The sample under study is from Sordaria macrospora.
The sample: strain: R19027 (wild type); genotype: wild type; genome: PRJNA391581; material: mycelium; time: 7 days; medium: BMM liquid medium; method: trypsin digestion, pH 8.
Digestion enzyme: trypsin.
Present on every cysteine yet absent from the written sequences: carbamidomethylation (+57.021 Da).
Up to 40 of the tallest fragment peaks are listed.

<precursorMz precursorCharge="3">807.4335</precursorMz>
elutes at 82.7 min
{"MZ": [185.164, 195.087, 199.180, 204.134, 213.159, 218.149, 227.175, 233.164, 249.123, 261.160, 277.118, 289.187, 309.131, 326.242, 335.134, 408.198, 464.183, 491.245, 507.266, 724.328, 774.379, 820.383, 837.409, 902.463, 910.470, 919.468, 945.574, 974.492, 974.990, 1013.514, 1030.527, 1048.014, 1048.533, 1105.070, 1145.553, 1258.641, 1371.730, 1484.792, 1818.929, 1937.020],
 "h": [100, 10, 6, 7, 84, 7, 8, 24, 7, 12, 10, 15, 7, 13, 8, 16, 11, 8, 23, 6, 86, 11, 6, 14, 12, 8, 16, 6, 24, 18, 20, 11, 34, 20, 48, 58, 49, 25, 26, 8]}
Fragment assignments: 185.16 [a2]; 199.18 [internal II-CO]; 213.16 [b2]; 218.15 [y2]; 227.18 [internal II]; 233.16 [internal IF-CO]; 249.12 [internal FE-CO]; 261.16 [internal IF]; 277.12 [internal FE]; 289.19 [y3]; 326.24 [b3]; 335.13 [internal GNY]; 491.25 [y5]; 774.38 [y7]; 902.46 [y8]; 974.49 [y17^2]; 1013.51 [y9-NH3]; 1030.53 [y9]; 1048.01 [y18^2]; 1145.55 [y10]; 1258.64 [y11]; 1371.73 [y12]; 1484.79 [y13]; 1818.93 [y16]
Best hit: VIIFEGNYLLLDQKPWSDAAK
Confidence: 0.99
Formula: C114H174N26O32
Calculated monoisotopic mass: 2419.2787 Da
Backbone bonds with an ion: 14 of 20
Protein: Phosphoribulokinase/uridine kinase domain-containing protein (SMACR_05577, A0A8S8ZCX4)
Residues: 155-175
Species: Sordaria macrospora
Precursor neutral mass: 2419.279 Da